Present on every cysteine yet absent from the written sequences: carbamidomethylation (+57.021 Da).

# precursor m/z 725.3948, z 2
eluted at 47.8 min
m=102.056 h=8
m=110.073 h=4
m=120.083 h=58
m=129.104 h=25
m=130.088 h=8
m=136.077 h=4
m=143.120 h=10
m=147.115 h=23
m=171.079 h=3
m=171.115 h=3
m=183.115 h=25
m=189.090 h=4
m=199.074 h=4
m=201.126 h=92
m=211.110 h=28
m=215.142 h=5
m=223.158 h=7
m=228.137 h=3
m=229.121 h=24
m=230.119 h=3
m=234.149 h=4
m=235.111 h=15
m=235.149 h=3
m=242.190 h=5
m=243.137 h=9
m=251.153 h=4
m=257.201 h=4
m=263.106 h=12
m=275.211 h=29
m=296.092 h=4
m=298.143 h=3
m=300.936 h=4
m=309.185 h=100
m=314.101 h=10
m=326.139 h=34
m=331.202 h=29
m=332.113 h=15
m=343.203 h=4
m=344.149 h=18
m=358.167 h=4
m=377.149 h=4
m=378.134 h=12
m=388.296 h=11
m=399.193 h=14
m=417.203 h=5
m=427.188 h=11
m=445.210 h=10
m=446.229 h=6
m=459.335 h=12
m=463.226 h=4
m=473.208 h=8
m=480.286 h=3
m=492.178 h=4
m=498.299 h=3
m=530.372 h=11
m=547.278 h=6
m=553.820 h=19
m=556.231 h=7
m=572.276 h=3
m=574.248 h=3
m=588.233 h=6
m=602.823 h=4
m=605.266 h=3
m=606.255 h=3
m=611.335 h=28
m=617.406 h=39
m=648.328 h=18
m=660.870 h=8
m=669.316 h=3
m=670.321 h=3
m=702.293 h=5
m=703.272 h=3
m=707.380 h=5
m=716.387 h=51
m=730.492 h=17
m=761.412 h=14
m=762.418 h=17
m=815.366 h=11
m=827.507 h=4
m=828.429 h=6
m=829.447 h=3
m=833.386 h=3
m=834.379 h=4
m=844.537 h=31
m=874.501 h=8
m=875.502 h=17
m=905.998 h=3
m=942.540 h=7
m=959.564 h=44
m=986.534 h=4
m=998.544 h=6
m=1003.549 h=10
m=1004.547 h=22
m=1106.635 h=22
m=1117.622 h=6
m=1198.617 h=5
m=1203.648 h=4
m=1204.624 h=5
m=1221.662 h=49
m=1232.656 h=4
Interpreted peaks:
ion	m/z
a1	102.056
F immonium	120.083
y1-H2O	129.104
y1-NH3	130.088
y1	147.115
a2	201.126
b2-H2O	211.110
internal NL	228.137
b2	229.121
internal SAA	230.119
internal DF-CO	235.111
internal IK	242.190
y2-H2O	257.201
internal DF	263.106
y2	275.211
b3-H2O	326.139
internal LSAA	343.203
b3	344.149
internal FDN	377.149
internal DFD	378.134
y3	388.296
y4	459.335
b4-H2O	473.208
y9 2+	480.286
internal DFDN	492.178
y5	530.372
y10 2+	553.820
b5-H2O	588.233
y11-NH3 2+	602.823
y11 2+	611.335
y6	617.406
y12 2+	660.870
b6-NH3	703.272
prec-H2O 2+	716.387
y7	730.492
b7-H2O	815.366
y8-NH3	827.507
b7	833.386
y8	844.537
y9-NH3	942.540
y9	959.564
y10	1106.635
y11-H2O	1203.648
y11	1221.662
Rank 1: EVDFDNLSAAIKK (prob. 99%)
Modified residues: none
Chemical formula: C64H104N16O22
Calculated monoisotopic mass: 1448.7511 Da
Precursor error: +16.5 ppm
Bonds covered: 12 of 12
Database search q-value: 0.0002
Protein match: Asparagine--tRNA ligase (asnS, A0AAW9KA48)
Taxon: Carnobacterium maltaromaticum
Order taken from the database: none
Probable second peptide in the scan: ESDIELLTTDPSK, charge 2, m/z 724.37; its peaks: y2 234.149, y3 331.202, b3 332.113, y4 446.229, y5 547.278, y6 648.328, y7 761.412, y8 874.501, y9 1003.549

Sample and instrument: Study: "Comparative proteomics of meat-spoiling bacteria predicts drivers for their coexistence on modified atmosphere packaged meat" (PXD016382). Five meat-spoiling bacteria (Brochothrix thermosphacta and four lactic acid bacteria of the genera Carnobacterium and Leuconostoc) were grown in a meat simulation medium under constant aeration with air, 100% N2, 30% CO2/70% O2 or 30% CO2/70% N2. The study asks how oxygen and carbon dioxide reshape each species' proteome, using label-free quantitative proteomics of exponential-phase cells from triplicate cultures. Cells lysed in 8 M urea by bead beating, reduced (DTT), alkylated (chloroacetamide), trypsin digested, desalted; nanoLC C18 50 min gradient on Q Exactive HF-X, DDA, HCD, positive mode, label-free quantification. The sample: material: bacterial cells; medium: meat simulation medium; time: exponential growth phase. Proteins were cut into peptides with trypsin. Instrument: Q Exactive HF-X; fragmentation: HCD.